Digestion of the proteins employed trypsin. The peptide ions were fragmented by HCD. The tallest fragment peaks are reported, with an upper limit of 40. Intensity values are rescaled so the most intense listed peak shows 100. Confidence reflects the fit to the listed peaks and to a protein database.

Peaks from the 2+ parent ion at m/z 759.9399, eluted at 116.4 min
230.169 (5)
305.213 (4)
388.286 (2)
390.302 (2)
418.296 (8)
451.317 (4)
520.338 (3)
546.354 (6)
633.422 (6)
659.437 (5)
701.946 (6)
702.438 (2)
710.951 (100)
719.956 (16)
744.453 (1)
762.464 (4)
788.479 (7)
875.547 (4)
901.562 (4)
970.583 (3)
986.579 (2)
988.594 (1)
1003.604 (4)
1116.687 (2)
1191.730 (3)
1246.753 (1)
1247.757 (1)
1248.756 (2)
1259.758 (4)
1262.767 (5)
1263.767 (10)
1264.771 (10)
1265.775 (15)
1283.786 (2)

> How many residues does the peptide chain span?
7 residues long.

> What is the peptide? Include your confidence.
[+304.2071]-LQLELS[+79.9663]K[+304.2071] (firm)

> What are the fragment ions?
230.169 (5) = unknown
305.213 (4) = tag ion
388.286 (2) = unknown
390.302 (2) = a1
418.296 (8) = b1
451.317 (4) = y1
520.338 (3) = y2-H3PO4
546.354 (6) = b2
633.422 (6) = y3-H3PO4
659.437 (5) = b3
701.946 (6) = unknown
702.438 (2) = unknown
710.951 (100) = precursor-H3PO4 2+
719.956 (16) = unknown
744.453 (1) = unknown
762.464 (4) = y4-H3PO4
788.479 (7) = b4
875.547 (4) = y5-H3PO4
901.562 (4) = b5
970.583 (3) = b6-H3PO4
986.579 (2) = unknown
988.594 (1) = unknown
1003.604 (4) = y6-H3PO4
1116.687 (2) = unknown
1191.730 (3) = unknown
1246.753 (1) = unknown
1247.757 (1) = unknown
1248.756 (2) = unknown
1259.758 (4) = unknown
1262.767 (5) = unknown
1263.767 (10) = unknown
1264.771 (10) = unknown
1265.775 (15) = unknown
1283.786 (2) = unknown